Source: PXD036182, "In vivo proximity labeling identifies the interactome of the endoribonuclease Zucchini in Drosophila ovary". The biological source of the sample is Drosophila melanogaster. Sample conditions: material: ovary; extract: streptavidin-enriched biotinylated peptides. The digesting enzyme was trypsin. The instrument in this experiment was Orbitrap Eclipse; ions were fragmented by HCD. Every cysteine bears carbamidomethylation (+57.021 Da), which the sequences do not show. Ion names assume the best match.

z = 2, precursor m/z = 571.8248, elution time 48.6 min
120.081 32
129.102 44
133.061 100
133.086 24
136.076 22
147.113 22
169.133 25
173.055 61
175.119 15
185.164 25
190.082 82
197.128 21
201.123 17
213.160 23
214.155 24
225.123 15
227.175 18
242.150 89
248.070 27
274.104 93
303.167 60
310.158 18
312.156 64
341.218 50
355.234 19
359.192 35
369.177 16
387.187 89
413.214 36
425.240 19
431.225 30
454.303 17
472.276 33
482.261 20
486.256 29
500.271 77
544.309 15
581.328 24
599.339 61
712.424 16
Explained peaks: 133.061 (y1 +N) | 190.082 (y2 +G) | 303.167 (y3 +L) | 431.225 (y4 +Q) | 544.309 (y5 +I) | 274.104 (b3 +TGD) | 387.187 (b4 +L) | 500.271 (b5 +I) | 599.339 (b6 +V) | 712.424 (b7 +I) | 173.055 (y2-NH3) | 413.214 (y4-H2O) | 369.177 (b4-H2O) | 482.261 (b5-H2O) | 581.328 (b6-H2O) | 359.192 (a4) | 472.276 (a5) | 185.164 (int IV-CO) | 213.160 (int IV) | 214.155 (int IQ-CO) | 227.175 (int LI) | 242.150 (int IQ) | 341.218 (int VIQ) | 355.234 (int IQL) | 454.303 (int IVIQ)
Peptide: TGDLIVIQLGN - 99%
Molecular formula: C50H87N13O17
Cleavages seen: 8 of 10
Precursor neutral mass: 1141.635 Da